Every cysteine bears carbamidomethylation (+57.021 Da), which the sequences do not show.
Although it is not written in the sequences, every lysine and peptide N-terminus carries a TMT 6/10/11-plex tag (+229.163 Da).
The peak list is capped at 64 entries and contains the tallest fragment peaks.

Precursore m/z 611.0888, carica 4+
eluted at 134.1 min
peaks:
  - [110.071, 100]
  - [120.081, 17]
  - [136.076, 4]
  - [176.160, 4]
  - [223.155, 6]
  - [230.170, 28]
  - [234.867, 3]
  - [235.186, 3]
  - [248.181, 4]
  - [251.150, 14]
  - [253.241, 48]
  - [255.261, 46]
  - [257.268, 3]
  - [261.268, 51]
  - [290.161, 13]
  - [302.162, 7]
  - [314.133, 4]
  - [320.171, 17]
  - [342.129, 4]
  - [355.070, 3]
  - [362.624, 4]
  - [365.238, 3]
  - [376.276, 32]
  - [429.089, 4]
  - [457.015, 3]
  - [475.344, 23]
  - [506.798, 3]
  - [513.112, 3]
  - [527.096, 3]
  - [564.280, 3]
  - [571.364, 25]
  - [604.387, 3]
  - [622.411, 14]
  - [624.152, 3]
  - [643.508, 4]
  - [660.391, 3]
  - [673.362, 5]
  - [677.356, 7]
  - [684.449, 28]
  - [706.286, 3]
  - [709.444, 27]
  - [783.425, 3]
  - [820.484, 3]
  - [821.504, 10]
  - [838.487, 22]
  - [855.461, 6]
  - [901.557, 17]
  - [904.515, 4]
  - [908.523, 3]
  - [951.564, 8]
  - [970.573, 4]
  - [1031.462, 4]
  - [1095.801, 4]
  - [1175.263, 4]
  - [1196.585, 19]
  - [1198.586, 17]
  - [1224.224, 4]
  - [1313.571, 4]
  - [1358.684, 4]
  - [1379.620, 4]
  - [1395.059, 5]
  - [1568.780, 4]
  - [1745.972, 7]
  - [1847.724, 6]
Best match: YFKDPEDHLESFVK - high
Modified residues: only the fixed ones
Chemical formula: C106[13C]12H176N21[15N]3O31
Calculated mass: 2440.3247 Da
Bonds covered: 8 of 13
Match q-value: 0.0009
Protein: Dynein axonemal heavy chain 7 (MGAL_10B016039, A0A8B6FCI2)
Measured neutral mass: 2440.326 Da
Residues whose order the peaks leave open: Y1-D4, P5-D7
Fragment annotation: y1 at 376.276, y2 at 475.344, y3 at 622.411, y4 at 709.444, y5 at 838.487, y6 at 951.564, b4++ at 506.798, b7++ at 677.356, y5-H2O at 820.484, a1 at 365.238, int DPE at 342.129, imm H at 110.071, imm F at 120.081, imm Y at 136.076, tag ion at 230.170

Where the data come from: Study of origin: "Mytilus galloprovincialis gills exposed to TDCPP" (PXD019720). The origin of the sample is Mytilus galloprovincialis. Sample details: run type: fraction series; material: gills; mixed conditions: control, solvent control (acetone) and TDCPP 10 µg/L at 7 and 28 days; extract: high pH reversed-phase peptide fraction; fraction: fraction 5. Enzyme: trypsin. Instrument used: LTQ Orbitrap Elite.